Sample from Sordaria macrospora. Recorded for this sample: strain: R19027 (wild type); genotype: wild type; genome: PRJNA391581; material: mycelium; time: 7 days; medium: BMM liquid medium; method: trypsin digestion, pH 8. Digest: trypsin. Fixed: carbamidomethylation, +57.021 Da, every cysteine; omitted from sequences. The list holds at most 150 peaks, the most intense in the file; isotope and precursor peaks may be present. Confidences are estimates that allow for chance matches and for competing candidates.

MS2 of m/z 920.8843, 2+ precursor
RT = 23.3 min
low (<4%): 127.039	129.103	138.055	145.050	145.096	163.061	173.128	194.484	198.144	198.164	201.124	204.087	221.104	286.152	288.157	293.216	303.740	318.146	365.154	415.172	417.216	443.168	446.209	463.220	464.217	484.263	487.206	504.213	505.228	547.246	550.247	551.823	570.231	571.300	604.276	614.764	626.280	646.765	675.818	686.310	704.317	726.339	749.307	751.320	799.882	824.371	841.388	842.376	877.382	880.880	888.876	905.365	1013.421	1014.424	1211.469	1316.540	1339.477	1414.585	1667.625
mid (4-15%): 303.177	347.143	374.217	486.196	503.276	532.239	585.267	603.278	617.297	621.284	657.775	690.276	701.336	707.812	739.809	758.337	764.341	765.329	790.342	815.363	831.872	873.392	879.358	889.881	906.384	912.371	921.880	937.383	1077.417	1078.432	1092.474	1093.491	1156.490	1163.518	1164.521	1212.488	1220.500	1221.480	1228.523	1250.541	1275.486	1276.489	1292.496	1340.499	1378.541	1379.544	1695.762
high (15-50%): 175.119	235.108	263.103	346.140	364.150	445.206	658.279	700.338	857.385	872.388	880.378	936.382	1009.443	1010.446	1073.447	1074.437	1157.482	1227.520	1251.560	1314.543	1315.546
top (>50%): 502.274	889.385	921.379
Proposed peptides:
- DFTVSAM[Oxidation]HGDM[Oxidation]DQAQR 0.99
PTMs: oxidation on M7 and oxidation on M11 | Error: +1.3 ppm | Bonds covered: 14 of 15 | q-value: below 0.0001 | Protein: ATP-dependent RNA helicase eIF4A (SMACR_00367, A0A8S8ZRD4) | Position in protein: 287-302 | Taxon: Sordaria macrospora | Observed mass: 1839.754 Da | Stretches of unproven order: D1-F2
Labelled peaks: 175.12 [y1+] | 235.11 [a2+] | 263.10 [b2+] | 286.15 [y2-NH3+] | 288.16 [int TVS] | 303.18 [y2+] | 346.14 [b3-H2O+] | 347.14 [b3-H2O+ iso1] | 364.15 [b3+] | 365.15 [b3+ iso1] | 374.22 [y3+] | 443.17 [int SAM[Oxidation]H] | 445.21 [b4-H2O+] | 446.21 [b4-H2O+ iso1] | 463.22 [b4+] | 484.26 [y4-H2O+] | 502.27 [y4+] | 503.28 [y4+ iso1] | 532.24 [b5-H2O+] | 550.25 [b5+] | 603.28 [b6-H2O+] | 604.28 [b6-H2O+ iso1] | 617.30 [y5+] | 621.28 [b6+] | 700.34 [y6-CH4SO+] | 701.34 [y6-CH4SO+ iso1] | 764.34 [y6+] | 815.36 [y7-CH4SO+] | 841.39 [b8-CH4SO+] | 872.39 [y8-CH4SO+] | 873.39 [y8-CH4SO+ iso1] | 877.38 [a8+] | 879.36 [y7+] | 905.37 [b8+] | 912.37 [parent-NH3++] | 936.38 [y8+] | 937.38 [y8+ iso1] | 1009.44 [y9-CH4SO+] | 1010.45 [y9-CH4SO+ iso1] | 1073.45 [y9+] | 1077.42 [b10+] | 1220.50 [y10+] | 1227.52 [y11-CH4SO+] | 1228.52 [y11-CH4SO+ iso1] | 1275.49 [b12-CH4SO+] | 1276.49 [b12-CH4SO+ iso1] | 1314.54 [y12-CH4SO+] | 1315.55 [y12-CH4SO+ iso1] | 1316.54 [y12-CH4SO+ iso2] | 1339.48 [b12+] | 1378.54 [y12+] | 1379.54 [y12+ iso1]